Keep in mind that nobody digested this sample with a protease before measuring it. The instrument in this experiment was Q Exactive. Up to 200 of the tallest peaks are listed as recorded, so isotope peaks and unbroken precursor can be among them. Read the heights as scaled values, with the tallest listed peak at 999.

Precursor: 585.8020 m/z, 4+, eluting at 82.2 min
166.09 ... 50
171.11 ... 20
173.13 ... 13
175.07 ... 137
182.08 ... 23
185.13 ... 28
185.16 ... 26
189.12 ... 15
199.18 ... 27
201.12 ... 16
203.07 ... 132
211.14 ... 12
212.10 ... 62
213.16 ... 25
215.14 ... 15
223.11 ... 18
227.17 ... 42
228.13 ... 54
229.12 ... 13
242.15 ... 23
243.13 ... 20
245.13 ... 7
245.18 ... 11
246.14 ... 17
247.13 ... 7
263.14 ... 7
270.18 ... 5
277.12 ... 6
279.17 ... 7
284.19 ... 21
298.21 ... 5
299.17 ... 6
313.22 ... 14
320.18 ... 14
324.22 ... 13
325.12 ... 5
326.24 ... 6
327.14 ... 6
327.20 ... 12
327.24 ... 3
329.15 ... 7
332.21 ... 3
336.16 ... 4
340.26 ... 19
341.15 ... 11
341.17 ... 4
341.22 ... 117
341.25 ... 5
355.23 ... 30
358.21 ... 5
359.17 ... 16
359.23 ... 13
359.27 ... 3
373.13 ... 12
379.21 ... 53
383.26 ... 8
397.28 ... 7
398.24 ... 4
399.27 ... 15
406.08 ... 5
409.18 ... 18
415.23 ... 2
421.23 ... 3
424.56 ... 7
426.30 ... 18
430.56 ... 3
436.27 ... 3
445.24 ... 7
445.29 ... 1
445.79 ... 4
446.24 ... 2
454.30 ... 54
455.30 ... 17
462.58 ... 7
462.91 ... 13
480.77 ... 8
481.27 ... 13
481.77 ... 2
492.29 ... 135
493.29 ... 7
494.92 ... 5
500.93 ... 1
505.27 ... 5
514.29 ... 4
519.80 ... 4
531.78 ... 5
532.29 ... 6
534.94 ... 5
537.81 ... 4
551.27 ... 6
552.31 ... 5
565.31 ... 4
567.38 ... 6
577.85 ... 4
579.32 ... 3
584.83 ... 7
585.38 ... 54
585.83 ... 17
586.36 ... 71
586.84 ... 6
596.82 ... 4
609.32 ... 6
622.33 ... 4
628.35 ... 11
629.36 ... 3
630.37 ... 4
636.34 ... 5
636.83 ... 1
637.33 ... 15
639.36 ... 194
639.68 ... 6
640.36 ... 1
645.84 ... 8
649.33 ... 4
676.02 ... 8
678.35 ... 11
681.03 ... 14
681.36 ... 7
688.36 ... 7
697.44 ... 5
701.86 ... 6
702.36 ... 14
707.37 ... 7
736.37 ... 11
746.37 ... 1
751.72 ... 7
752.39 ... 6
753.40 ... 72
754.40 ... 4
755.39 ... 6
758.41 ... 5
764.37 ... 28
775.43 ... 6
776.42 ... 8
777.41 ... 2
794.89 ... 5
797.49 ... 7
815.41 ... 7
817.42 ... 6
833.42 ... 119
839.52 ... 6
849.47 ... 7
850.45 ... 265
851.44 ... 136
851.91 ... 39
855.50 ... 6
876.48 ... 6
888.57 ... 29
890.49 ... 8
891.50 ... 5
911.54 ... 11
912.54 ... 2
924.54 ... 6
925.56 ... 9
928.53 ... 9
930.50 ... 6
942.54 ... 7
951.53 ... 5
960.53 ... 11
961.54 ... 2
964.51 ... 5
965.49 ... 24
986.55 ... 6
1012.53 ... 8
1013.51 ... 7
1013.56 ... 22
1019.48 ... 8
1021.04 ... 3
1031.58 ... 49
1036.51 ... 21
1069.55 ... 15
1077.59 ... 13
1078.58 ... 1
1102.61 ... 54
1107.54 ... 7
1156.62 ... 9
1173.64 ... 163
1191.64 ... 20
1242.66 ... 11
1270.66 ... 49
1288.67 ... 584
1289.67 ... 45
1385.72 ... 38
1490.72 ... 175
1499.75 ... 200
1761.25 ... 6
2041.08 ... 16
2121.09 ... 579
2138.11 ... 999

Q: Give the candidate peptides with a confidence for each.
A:
* SDPNFLRFGKAAADPNFLRFG, confident

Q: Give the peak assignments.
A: y2 = 223.11, y3 = 379.21, y4 = 492.29, y5 = 639.36, y5^2+ = 320.18, y6 = 753.40, y7 = 850.45, y8 = 965.49, y9 = 1036.51, y10 = 1107.54, y16^2+ = 890.49, y18 = 2041.08, y18^2+ = 1021.04, y18^3+ = 681.03, y19 = 2138.11, y19^2+ = 1069.55, y20^3+ = 751.72, b2 = 203.07, b13^2+ = 688.36, b14 = 1490.72, y5-NH3 = 622.33, y6-NH3 = 736.37, y7-NH3 = 833.42, y9-NH3 = 1019.48, y12-H2O = 1288.67, y18-NH3^2+ = 1012.53, y19-NH3 = 2121.09, a2 = 175.07, internal PN = 212.10, internal PNF = 359.17, internal PNFLR = 628.35, y4 M+1 = 493.29, y5 M+1 = 640.36, y18^3+ M+1 = 681.36, y6 M+1 = 754.40, y12-H2O M+1 = 1289.67

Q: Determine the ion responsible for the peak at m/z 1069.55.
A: The m/z 1069.55 peak is y19^2+, meaning the last 19 residues (PNFLRFGKAAADPNFLRFG), charge 2+.

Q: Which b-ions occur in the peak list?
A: b2, b13 and b14.